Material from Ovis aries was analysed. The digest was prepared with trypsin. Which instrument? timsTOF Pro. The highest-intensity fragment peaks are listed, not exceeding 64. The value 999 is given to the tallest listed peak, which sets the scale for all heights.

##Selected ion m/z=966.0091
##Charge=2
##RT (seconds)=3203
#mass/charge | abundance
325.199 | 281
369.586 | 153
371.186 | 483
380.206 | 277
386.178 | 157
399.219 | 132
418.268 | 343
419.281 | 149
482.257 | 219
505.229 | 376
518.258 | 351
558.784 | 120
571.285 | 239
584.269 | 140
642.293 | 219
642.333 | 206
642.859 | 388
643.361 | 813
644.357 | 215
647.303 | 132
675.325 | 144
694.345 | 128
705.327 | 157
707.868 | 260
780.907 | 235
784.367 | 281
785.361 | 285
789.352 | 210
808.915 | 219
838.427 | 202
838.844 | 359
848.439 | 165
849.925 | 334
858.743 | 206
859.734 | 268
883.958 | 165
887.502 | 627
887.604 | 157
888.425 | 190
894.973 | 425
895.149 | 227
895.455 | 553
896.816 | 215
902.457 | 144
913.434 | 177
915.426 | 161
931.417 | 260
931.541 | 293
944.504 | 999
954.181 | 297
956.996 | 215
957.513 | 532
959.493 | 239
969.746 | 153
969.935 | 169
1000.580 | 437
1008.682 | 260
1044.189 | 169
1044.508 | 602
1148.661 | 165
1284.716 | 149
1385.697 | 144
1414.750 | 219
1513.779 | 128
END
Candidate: [Carbamyl]-VLDFEHFLPMLQTVAK (90%)
Theoretical neutral mass: 1930.0023 Da
Error: +0.7 ppm
Intensity explained: 41%
Bond coverage: 11 of 15
Residues whose order the peaks leave open: M10-L11, T13-K16
Annotation: 418.268 y4; 887.502 y8; 1000.580 y9; 1284.716 y11; 642.859 y11^2; 780.907 y13^2; 838.427 y14^2; 894.973 y15^2; 371.186 b3; 518.258 b4; 647.303 b5; 784.367 b6; 931.417 b7; 1044.508 b8; 571.285 b9^2; 1385.697 b11; 1513.779 b12; 913.434 b7-H2O; 848.439 b14-H2O^2; 883.958 b15-H2O^2; 956.996 precursor-H2O^2; 957.513 precursor-NH3^2; 505.229 internal LDFE